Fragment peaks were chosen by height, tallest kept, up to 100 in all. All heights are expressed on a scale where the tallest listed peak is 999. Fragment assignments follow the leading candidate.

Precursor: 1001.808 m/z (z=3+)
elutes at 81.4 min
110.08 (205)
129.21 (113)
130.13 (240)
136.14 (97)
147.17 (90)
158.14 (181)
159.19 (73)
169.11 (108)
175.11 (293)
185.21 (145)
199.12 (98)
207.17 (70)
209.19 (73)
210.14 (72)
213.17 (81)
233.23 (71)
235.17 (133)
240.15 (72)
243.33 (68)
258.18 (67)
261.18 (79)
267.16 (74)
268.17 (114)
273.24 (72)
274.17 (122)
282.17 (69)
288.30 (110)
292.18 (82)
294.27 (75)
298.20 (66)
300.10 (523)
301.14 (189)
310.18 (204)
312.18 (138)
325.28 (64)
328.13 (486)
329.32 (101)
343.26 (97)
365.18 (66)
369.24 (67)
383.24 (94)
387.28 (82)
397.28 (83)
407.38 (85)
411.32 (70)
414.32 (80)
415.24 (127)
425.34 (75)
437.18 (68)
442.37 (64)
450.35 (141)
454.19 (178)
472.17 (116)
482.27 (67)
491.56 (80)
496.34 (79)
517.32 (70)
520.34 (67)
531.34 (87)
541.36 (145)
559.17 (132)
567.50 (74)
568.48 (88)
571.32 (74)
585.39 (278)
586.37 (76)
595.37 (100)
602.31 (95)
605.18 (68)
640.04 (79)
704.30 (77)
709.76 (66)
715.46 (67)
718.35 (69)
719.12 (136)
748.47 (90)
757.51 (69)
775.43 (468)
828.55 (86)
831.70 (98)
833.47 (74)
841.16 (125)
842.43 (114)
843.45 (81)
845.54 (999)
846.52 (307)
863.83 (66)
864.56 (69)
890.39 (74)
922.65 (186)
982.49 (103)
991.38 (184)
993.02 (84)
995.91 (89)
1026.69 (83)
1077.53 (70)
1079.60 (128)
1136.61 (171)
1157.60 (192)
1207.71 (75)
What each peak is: y7 845.54, a2 300.10, b2 328.13, y15(2+) 775.43, y7 iso1 846.52, y1 175.11, y5 585.39, immonium H 110.08, b2-H2O 310.18, y17(2+) 922.65, y1-NH3 158.14, b4-H2O 454.19, y10 1136.61, y14(2+) 719.12, b5 559.17, y9 1079.60, b3 415.24, y16(2+) 841.16, y2 274.17, b4 472.17, y8 982.49, immonium Y 136.14, y6 748.47, p-H2O(3+) 995.91, y19(2+) 1026.69, y3 387.28, y12(2+) 640.04, b6-H2O 704.30, y5 iso1 586.37, y11 1207.71, y3-H2O 369.24
Leading candidate: (+26)-DWSGSYETAHYMLGTAAGPHPYPTIVR
Conf.: 90%
Mods: an acetaldehyde adduct on the N-terminus
Calculated monoisotopic mass: 3002.4021 Da
Share of listed intensity explained: 50%
Measured neutral mass: 3002.402 Da
Order taken from the database: D1-W2, Y6-T8, A9-H10, G14-T15, P23-T24

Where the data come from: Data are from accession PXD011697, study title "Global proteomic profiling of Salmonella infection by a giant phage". The sample was obtained from Salmonella phage SPN3US. Conditions of this sample: material: cells; medium: M9CA medium with glucose. Digestion was done with trypsin. Data acquired on Orbitrap Fusion Lumos. The fragment scans are low resolution (about ±0.5 m/z).